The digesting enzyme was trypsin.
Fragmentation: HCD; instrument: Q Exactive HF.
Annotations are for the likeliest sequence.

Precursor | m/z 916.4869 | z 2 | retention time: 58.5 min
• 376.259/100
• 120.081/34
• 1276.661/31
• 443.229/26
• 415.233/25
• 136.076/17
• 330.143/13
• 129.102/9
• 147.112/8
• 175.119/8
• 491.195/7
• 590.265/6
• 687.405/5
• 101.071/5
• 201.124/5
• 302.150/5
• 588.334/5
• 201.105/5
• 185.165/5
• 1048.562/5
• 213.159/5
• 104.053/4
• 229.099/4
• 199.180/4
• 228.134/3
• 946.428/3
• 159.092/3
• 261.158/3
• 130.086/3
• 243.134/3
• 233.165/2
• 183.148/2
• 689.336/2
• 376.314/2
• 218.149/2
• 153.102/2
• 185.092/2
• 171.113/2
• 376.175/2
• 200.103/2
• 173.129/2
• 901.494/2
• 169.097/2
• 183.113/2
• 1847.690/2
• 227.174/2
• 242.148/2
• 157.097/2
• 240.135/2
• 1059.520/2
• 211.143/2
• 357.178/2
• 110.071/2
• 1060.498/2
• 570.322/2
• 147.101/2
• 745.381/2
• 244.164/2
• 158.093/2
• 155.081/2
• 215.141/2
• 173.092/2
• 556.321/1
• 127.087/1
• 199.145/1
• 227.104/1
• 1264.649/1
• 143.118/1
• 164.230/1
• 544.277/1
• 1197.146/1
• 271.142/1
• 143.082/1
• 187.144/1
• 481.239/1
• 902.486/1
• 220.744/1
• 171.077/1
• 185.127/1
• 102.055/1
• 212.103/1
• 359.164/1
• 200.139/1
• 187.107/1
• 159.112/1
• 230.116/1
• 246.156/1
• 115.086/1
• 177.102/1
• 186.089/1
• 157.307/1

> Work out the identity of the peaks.
  101.071 Imm-Q
  102.055 Imm-E
  104.053 Imm-M
  120.081 Imm-F
  129.102 y(1)-H2O
  130.086 y(1)-NH3
  147.112 y(1)
  155.081 a(2)
  200.139 y(2)-H2O
  201.124 y(2)-NH3
  218.149 y(2)
  302.150 a(3)
  330.143 b(3)
  357.178 int. VQE
  415.233 a(4)
  443.229 b(4)
  491.195 int. PMFD
  556.321 b(5)
  570.322 y(5)-H2O
  588.334 y(5)
  590.265 int. PMFDV
  687.405 y(6)
  901.494 y(8)
  1048.562 y(9)
  1276.661 y(11)

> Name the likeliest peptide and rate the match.
  [Gln->pyro-Glu]-QAFLIPMFDVVQELAK, almost certain, 99%

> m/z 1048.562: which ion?
That peak, m/z 1048.562, is y(9): the last 9 residues (FDVVQELAK), charge 1+.